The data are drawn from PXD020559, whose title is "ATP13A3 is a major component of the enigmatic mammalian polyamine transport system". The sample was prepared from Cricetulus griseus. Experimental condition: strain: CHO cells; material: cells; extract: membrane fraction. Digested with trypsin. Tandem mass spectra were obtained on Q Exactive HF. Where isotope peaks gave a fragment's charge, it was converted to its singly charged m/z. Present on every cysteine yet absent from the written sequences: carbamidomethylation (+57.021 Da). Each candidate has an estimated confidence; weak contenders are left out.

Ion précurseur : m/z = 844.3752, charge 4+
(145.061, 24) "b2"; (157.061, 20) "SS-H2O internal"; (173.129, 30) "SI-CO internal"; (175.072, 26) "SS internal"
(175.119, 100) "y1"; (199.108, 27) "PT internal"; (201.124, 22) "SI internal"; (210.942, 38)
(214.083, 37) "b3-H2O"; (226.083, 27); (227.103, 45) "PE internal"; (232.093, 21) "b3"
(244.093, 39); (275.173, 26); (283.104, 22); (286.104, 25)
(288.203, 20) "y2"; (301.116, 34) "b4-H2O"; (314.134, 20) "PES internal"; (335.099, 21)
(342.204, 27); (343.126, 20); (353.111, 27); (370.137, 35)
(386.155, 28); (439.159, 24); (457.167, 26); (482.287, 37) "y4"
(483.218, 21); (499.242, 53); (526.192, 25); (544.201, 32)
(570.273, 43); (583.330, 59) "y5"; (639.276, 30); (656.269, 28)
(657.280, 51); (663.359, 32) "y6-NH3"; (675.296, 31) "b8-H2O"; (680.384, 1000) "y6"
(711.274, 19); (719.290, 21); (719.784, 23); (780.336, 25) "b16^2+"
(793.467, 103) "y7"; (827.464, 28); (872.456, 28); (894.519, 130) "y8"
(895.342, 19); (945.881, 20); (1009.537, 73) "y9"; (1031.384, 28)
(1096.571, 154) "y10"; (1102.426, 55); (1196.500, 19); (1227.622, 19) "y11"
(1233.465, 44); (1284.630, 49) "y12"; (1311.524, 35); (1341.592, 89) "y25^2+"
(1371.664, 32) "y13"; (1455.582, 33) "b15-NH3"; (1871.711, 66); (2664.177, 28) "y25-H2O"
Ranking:
* SGSSSSSIPESQSNHSNQSDSGMSDTLPTGHIR - 99%
Formula: C132H212N44O58S | Cleavages seen: 16 of 32 | Order taken from the database: S1-G2, S4-I8, P9-S16, N17-D20, G30-H31